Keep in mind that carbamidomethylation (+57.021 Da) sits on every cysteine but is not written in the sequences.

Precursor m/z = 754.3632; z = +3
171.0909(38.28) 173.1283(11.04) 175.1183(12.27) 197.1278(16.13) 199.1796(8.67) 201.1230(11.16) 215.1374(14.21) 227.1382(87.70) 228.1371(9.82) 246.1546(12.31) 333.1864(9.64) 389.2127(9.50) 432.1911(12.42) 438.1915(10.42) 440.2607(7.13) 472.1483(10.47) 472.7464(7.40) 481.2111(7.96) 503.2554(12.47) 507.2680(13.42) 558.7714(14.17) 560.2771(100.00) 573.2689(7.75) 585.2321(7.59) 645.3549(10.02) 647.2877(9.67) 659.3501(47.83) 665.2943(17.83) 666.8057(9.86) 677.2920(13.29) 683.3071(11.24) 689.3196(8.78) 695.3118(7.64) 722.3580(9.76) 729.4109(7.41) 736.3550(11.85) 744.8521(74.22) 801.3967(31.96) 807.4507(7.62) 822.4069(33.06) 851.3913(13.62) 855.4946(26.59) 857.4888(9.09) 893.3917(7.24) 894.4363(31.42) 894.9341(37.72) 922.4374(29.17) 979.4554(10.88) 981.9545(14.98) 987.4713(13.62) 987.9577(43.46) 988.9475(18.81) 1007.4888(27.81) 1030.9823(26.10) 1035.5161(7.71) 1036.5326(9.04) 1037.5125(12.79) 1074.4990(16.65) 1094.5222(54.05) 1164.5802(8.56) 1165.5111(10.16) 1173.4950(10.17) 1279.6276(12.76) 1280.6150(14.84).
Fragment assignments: 175.1183 -> y1, 333.1864 -> y3, 689.3196 -> y7, 472.7464 -> y9 2+, 558.7714 -> y11 2+, 666.8057 -> y13 2+, 744.8521 -> y15 2+, 801.3967 -> y16 2+, 894.4363 -> y17 2+, 987.4713 -> y19 2+, 1030.9823 -> y20 2+, 1074.4990 -> y21 2+, 201.1230 -> b2, 173.1283 -> a2, 440.2607 -> internal-RVPS, 894.9341 -> y17 2+ isotope
Call: LSSGEWIGVTDGDRVPSGDASR (high, 99%)
Molecular formula: C94H149N29O36
Monoisotopic mass: 2260.0720 Da
Bond coverage: 12 of 21
Order not shown by the fragments: G4-E5, G8-V9, T10-D11, G12-D13, R14-V15, P16-D19, A20-S21

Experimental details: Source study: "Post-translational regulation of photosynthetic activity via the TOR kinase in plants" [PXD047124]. Material from Nicotiana benthamiana was analysed. Experimental condition: material: leaf; treatment: biotin labelling; extract: streptavidin enrichment of biotinylated proteins. Enzyme: trypsin. Which instrument and fragmentation? Q Exactive and HCD.